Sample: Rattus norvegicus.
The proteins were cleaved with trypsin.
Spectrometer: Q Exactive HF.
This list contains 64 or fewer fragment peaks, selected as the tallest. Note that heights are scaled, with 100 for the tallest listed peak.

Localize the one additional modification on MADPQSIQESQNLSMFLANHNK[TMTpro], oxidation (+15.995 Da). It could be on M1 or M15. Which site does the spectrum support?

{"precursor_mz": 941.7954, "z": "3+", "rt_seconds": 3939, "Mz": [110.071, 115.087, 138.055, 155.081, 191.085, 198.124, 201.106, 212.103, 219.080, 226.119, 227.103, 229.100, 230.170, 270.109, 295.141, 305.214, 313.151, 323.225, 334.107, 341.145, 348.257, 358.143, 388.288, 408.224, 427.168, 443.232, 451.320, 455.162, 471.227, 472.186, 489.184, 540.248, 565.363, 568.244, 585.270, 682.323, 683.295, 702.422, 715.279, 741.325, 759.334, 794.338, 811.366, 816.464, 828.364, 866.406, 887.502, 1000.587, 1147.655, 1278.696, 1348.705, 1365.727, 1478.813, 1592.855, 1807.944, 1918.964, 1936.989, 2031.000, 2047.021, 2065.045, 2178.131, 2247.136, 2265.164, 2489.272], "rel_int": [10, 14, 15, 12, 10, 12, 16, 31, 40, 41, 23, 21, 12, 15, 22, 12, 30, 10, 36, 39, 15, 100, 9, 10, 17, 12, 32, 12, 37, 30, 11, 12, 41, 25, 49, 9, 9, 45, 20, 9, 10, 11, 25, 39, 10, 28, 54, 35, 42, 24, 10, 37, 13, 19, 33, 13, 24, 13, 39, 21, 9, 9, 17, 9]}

Site = M1; peptide = M[Oxidation]ADPQSIQESQNLSMFLANHNK[TMTpro]. The assignment to M1 agrees with b2 at 219.080, b3 at 334.107 and y9 at 1365.727, while the assignment to M15 does not.

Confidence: 0.99
What each peak is:
- y1, 451.320
- y2, 565.363
- y3, 702.422
- y4, 816.464
- y5, 887.502
- y6, 1000.587
- y7, 1147.655
- y8, 1278.696
- y9, 1365.727
- y10, 1478.813
- y11, 1592.855
- y13, 1807.944
- y14, 1936.989
- y15, 2065.045
- y16, 2178.131
- y17, 2265.164
- b2, 219.080
- b3, 334.107
- b7, 759.334
- y9-NH3, 1348.705
- y14-H2O, 1918.964
- y15-H2O, 2047.021
- y17-H2O, 2247.136
- b2-CH4SO, 155.081
- b3-CH4SO, 270.109
- b7-H2O, 741.325
- a2, 191.085
- internal-PQ-CO, 198.124
- internal-PQ, 226.119
- internal-PQS-H2O, 295.141
- internal-PQS, 313.151
- internal-DPQ, 341.145
- H immonium, 110.071
- tag ion, 305.214